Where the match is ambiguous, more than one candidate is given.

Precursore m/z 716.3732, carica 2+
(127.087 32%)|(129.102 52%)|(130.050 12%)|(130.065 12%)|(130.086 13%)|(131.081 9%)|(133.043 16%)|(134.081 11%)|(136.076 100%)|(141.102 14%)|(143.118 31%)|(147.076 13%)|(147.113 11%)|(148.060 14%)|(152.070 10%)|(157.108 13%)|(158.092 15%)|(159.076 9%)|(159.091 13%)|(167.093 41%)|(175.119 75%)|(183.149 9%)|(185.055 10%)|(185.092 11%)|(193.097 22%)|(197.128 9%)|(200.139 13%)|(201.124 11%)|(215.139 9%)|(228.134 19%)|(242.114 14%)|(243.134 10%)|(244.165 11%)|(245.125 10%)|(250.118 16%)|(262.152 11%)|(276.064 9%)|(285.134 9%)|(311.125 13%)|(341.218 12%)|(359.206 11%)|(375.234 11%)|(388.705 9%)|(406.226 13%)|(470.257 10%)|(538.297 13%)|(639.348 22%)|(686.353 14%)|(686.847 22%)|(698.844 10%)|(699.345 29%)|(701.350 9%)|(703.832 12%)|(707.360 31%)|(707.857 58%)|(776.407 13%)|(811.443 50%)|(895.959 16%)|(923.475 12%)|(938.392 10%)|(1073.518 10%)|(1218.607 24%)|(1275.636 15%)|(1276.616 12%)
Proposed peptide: RPFFPFH[+57.0215]SPSR
ID confidence: outside chance
What each peak is: y1 175.12 | precursor-NH3 2+ 707.86 | precursor-H2O 2+ 707.36 | y1-NH3 158.09 | y10 1275.64 | y1-H2O 157.11 | y3 359.21 | y2 262.15 | b8 1073.52 | y2-NH3 245.13

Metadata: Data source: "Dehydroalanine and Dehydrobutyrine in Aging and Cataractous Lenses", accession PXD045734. Species of origin: Homo sapiens. Sample conditions: material: lens fiber cells; extract: urea-insoluble fraction; lens region: cortex. Protease: trypsin. Instrument: Q Exactive (fragmentation by HCD).